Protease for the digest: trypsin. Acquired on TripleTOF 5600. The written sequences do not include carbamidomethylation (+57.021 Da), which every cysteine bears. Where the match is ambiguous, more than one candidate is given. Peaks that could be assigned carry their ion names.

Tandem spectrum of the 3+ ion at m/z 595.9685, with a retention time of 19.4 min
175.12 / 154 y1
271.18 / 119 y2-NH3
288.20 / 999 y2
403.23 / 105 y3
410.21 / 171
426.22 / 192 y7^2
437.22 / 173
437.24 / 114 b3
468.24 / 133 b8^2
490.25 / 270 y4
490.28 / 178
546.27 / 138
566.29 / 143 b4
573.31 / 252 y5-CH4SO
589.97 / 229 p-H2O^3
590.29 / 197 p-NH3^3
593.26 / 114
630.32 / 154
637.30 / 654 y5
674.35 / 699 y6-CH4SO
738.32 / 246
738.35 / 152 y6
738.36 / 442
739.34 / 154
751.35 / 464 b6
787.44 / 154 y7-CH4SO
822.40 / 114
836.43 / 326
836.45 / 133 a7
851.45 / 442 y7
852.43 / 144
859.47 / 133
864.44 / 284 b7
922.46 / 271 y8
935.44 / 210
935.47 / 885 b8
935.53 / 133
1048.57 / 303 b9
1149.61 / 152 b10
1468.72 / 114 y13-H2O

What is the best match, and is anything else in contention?
WLHEQGIALTM[Oxidation]SDLR
How sure: 99%